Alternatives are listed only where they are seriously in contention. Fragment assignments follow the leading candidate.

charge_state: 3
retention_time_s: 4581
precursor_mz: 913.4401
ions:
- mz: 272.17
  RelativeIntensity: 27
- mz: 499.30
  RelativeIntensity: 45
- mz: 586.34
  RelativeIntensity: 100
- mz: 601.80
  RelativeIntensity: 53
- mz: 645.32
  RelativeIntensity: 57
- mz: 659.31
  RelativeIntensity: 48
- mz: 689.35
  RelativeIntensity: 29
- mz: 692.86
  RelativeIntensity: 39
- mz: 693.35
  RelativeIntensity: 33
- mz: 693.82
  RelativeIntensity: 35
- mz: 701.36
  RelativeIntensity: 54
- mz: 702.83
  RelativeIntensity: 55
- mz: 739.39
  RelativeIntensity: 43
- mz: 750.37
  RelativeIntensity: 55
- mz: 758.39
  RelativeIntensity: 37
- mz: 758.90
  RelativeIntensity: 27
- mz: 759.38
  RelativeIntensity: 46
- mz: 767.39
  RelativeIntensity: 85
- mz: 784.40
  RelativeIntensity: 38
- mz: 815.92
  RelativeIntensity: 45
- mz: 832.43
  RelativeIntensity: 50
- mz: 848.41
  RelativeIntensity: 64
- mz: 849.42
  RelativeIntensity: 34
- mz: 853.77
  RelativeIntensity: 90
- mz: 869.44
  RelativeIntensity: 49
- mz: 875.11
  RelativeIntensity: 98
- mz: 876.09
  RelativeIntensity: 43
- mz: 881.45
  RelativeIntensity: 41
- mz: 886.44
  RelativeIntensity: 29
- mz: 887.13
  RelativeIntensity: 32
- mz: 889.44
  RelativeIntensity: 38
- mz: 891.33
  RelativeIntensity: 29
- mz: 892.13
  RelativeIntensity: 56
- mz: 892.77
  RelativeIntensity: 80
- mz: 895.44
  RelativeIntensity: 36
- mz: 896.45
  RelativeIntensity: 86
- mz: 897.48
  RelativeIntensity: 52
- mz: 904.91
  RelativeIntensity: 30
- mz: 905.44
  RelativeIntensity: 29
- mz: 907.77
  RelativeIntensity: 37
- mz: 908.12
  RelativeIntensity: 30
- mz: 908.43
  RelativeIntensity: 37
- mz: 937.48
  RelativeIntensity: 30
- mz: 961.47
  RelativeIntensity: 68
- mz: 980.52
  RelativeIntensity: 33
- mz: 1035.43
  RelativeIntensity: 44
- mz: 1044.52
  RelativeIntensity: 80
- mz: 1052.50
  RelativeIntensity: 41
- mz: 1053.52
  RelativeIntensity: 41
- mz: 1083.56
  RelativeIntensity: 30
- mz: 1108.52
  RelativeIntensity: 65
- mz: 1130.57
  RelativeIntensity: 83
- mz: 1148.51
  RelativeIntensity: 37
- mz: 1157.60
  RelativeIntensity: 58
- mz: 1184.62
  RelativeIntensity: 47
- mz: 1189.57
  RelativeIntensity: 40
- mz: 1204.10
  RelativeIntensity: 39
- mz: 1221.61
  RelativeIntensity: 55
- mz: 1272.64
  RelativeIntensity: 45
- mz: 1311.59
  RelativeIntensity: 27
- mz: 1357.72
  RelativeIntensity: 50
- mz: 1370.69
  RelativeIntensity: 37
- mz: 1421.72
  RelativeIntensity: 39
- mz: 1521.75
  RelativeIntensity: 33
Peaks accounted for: 499.30: y4 | 586.34: y5 +S | 701.36: y6 +D | 848.41: y7 +M(+15.99) | 961.47: y8 +L | 1108.52: y9 +M(+15.99) | 1221.61: y10 +L | 1421.72: y12 +SL | 875.11: y23(3+) | 1052.50: b10 | 1189.57: b11 +H | 659.31: b12(2+) +Q | 702.83: b13(2+) +S | 759.38: b14(2+) +L | 815.92: b15(2+) +L | 889.44: b16(2+) +M(+15.99) | 784.40: y7-64 | 1044.52: y9-64 | 1157.60: y10-64 | 1357.72: y12-64 | 693.82: b13-18(2+) | 750.37: b14-18(2+) | 937.48: b17-17(2+) | 907.77: prec-17(3+)
Proposed peptide: DPGEARPDITHQSLLM(+15.99)LM(+15.99)DSPLNR
Probability correct: 0.90
Also possible: none
Mods: oxidation on M16 and oxidation on M18; Chemical formula: C114H188N34O40S2; Monoisotopic mass: 2737.3163 Da; Explained intensity: 42%; Bonds covered: 12 of 23; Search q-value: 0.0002; Protein match: Ribosomal RNA small subunit methyltransferase NEP1 (EMG1, Q92979); Location: 79-102; Neutral mass: 2737.298 Da; Order not shown by the fragments: P2-T10, P21-R24

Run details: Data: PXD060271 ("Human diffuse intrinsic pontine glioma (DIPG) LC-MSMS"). The analysed material came from Homo sapiens. Experimental condition: material: cells; extract: anti-Flag immunoprecipitation. The digesting enzyme was trypsin. Instrument used: Q Exactive HF. Fragmentation used: HCD.